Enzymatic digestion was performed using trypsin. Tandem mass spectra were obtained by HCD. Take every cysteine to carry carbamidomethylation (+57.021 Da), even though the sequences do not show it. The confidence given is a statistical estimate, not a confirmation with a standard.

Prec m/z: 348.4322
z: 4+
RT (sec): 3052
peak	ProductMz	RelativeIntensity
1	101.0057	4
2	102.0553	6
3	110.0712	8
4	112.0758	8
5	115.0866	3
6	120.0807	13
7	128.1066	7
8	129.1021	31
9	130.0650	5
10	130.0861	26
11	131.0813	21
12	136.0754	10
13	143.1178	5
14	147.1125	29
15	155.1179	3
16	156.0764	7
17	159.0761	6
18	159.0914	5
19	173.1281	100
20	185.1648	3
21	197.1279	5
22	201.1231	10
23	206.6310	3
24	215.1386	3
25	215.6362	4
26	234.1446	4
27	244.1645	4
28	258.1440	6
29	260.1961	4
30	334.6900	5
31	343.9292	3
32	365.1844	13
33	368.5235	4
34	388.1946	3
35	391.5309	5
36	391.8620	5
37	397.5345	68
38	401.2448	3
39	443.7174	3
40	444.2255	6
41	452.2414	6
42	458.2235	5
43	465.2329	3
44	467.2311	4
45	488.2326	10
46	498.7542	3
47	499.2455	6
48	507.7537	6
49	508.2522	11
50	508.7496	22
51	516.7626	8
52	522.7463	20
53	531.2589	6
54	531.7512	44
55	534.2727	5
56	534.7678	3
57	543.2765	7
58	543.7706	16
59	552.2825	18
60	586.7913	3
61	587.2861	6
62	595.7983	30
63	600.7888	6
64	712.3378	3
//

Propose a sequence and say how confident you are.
{"SLSAERERWEK": 0.99}

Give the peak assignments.
ion	m/z
y1	147.1125
y6^2	452.2414
y7^2	516.7626
y8^2	552.2825
y8^3	368.5235
y9^2	595.7983
y9^3	397.5345
b2	201.1231
b5	488.2326
y1-H2O	129.1021
y1-NH3	130.0861
y2-H2O	258.1440
y3-H2O	444.2255
y5-H2O^2	365.1844
y7-H2O^2	507.7537
y7-NH3^2	508.2522
y8-H2O^2	543.2765
y8-NH3^2	543.7706
y9-H2O^2	586.7913
y9-NH3^2	587.2861
a2	173.1281
p-H2O^4	343.9292
int(SA-CO)	131.0813
int(SA)	159.0761
imm(E)	102.0553
imm(W)	159.0914

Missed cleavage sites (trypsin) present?
n = 2; after R6 and R8.

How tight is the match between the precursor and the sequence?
-0.3 ppm, based on a calculated m/z of 348.4323.

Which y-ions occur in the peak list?
y1, y6, y7, y8 and y9.

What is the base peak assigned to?
The peak at m/z 173.1281 is the ion a2, which here means the first 2 residues (SL), charge 1+, minus CO.